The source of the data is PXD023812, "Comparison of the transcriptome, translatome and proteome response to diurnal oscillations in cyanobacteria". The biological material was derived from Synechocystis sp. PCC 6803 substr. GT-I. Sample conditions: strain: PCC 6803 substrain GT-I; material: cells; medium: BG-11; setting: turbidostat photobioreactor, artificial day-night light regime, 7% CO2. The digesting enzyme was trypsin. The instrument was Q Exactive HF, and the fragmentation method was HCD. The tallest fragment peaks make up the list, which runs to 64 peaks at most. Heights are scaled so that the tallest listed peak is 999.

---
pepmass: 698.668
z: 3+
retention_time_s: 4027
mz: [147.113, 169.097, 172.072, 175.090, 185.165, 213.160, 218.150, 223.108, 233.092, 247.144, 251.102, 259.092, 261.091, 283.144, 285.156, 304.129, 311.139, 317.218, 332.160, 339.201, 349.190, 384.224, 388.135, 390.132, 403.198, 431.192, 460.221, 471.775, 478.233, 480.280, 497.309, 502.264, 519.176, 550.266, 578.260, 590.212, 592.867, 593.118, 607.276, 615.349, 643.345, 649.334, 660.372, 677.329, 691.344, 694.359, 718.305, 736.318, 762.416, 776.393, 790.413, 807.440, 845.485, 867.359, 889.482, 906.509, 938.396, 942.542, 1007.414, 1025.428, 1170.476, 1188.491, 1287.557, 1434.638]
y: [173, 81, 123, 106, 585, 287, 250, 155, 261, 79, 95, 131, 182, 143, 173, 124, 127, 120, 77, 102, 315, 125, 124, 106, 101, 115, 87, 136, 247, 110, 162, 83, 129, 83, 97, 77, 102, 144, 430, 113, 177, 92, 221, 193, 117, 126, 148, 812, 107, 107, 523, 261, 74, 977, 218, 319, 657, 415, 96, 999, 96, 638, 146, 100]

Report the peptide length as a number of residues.
18 residues.

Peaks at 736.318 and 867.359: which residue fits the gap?
Here the gap is 131.041, a match for methionine (M) with its residue mass of 131.040.

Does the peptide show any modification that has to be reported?
The answer is no.

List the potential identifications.
LVGNLYFVYSAMEEEMAK
Estimated probability: 0.99
Also possible: none in contention

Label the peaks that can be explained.
y1 at 147.11 | y2 at 218.15 | y3 at 349.19 | y4 at 478.23 | y5 at 607.28 | y6 at 736.32 | y7 at 867.36 | y8 at 938.40 | y9 at 1025.43 | y10 at 1188.49 | y11 at 1287.56 | y12 at 1434.64 | b2 at 213.16 | b4 at 384.22 | b5 at 497.31 | b6 at 660.37 | b7 at 807.44 | b8 at 906.51 | y3-NH3 at 332.16 | y4-H2O at 460.22 | y6-H2O at 718.31 | y9-H2O at 1007.41 | y10-H2O at 1170.48 | b5-NH3 at 480.28 | b6-NH3 at 643.35 | b7-NH3 at 790.41 | b8-NH3 at 889.48 | a2 at 185.17 | int GN at 172.07 | int YS-CO at 223.11 | int YS-H2O at 233.09 | int FV at 247.14 | int YS at 251.10 | int EE at 259.09 | int ME at 261.09 | int YF-CO at 283.14 | int GNL at 285.16 | int YF at 311.14 | int EEE at 388.14 | int MEE at 390.13 | int MEEE at 519.18